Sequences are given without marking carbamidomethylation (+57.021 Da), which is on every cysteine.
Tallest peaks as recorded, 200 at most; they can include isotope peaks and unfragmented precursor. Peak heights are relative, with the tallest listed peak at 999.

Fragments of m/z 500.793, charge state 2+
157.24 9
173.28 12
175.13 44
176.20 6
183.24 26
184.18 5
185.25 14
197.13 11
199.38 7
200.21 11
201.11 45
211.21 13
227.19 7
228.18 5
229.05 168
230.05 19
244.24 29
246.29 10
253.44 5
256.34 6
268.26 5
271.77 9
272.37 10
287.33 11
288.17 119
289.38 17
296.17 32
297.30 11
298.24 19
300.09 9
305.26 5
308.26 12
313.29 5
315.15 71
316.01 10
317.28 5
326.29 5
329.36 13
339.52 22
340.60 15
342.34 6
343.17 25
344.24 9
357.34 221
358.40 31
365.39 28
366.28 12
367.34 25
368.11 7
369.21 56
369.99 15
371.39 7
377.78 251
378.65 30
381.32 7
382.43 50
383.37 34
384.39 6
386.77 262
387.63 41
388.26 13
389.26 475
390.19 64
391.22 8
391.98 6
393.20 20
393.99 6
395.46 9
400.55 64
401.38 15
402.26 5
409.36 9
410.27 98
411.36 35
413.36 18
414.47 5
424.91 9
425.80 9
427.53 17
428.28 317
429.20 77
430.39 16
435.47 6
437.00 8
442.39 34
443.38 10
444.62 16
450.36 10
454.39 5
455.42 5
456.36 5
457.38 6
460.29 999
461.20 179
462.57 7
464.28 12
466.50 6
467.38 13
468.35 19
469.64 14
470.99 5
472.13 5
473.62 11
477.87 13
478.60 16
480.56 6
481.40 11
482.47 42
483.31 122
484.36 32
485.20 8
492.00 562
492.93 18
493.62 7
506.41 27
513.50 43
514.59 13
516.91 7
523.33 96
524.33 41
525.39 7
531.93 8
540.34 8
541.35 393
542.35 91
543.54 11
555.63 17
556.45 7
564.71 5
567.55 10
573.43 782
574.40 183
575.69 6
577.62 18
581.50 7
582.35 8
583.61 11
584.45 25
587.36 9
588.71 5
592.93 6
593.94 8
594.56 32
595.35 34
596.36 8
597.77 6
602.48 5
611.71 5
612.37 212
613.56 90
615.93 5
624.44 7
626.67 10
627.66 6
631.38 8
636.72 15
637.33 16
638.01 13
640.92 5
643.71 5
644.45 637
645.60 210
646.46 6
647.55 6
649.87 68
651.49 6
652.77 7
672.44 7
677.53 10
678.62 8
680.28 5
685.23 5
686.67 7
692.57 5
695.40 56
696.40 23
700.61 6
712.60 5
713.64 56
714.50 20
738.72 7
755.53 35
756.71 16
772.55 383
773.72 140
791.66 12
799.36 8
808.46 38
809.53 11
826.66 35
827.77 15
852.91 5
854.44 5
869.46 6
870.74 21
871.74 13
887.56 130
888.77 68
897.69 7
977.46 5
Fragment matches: [(175.13, "y1"), (201.11, "a2"), (229.05, "b2"), (288.17, "y2"), (357.34, "b3"), (358.40, "b3 M+1"), (377.78, "y7-H2O^2"), (386.77, "y7^2"), (389.26, "y3"), (390.19, "y3 M+1"), (410.27, "b4-H2O"), (428.28, "b4"), (429.20, "b4 M+1"), (442.39, "y4-H2O"), (443.38, "y4-H2O M+1"), (460.29, "y4"), (461.20, "y4 M+1"), (492.00, "prec-H2O^2"), (523.33, "b5-H2O"), (541.35, "b5"), (542.35, "b5 M+1"), (573.43, "y5"), (574.40, "y5 M+1"), (595.35, "b6-NH3"), (596.36, "b6-NH3 M+1"), (612.37, "b6"), (613.56, "b6 M+1"), (644.45, "y6"), (645.60, "y6 M+1"), (695.40, "b7-H2O"), (755.53, "y7-NH3"), (756.71, "y7-NH3 M+1"), (772.55, "y7"), (773.72, "y7 M+1"), (808.46, "b8-H2O"), (809.53, "b8-H2O M+1"), (887.56, "y8")]
Leading candidate: IDQALATLR
Certainty: 0.99
Other possibilities: nothing close
Modified residues: none; Share of listed intensity explained: 75%; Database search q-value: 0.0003; Taxon: Thermaerobacillus caldiproteolyticus; Order not shown by the fragments: none

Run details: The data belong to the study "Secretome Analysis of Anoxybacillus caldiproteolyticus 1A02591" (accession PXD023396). The sample derives from Thermaerobacillus caldiproteolyticus. Sample details: strain: 1A02591; material: culture supernatant (secretome); medium: casein medium (0.3% casein, 0.2% yeast extract, artificial seawater, pH 7.5); time: 12 h growth at 55°C; extract: TCA/acetone precipitated proteins, trypsin digest; genome: JAEILW000000000. Protein digestion was performed with trypsin. Instrument: LTQ Orbitrap Elite (fragmentation by CID). MS2 resolution: low (0.5 m/z tolerance).